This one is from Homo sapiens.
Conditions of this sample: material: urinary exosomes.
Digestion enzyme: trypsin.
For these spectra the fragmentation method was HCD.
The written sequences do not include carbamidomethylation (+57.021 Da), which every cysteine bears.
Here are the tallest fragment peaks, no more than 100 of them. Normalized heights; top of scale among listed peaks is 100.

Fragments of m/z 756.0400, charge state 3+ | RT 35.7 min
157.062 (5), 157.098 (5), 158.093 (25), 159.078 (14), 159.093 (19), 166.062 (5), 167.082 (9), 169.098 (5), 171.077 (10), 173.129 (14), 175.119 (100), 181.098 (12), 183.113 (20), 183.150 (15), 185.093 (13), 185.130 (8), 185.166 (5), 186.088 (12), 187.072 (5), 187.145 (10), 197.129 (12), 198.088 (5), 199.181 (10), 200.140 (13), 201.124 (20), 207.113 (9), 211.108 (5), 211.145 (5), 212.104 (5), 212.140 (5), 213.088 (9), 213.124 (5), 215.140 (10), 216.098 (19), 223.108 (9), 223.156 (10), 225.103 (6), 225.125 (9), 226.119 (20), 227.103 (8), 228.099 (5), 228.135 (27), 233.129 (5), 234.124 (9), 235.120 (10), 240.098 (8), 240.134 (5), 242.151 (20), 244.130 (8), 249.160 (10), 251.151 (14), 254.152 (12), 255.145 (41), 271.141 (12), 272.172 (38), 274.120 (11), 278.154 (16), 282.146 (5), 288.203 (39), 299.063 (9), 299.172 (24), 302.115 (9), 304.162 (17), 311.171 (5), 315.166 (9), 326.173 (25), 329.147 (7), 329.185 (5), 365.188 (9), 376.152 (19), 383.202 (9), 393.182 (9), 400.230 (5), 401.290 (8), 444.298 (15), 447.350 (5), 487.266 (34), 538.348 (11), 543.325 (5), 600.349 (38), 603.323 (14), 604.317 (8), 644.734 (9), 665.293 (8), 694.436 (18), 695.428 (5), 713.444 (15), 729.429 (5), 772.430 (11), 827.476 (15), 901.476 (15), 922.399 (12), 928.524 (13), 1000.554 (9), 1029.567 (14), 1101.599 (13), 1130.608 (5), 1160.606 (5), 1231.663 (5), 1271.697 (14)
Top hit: AN(deam)KYDGSGQIAMTTNLLSQPR (moderate, 75%); else ANKYDGSGQ(deam)IAMTTNLLSQPR (very low, 10%)
Protein match: Low-density lipoprotein receptor-related protein 2 (LRP2, P98164)
Measured neutral mass: 2265.098 Da
Marked peaks (top candidate): [(175.119, "y1"), (272.172, "y2"), (400.230, "y3"), (487.266, "y4"), (244.130, "y4²⁺"), (600.349, "y5"), (713.444, "y6"), (827.476, "y7"), (928.524, "y8"), (1029.567, "y9"), (1160.606, "y10"), (1231.663, "y11"), (187.072, "b2"), (315.166, "b3"), (922.399, "b9"), (158.093, "y1-NH3"), (255.145, "y2-NH3"), (383.202, "y3-NH3"), (695.428, "y6-H2O"), (159.078, "a2"), (299.172, "int(GQI)"), (311.171, "int(TNL-H2O)"), (329.185, "int(TNL)")]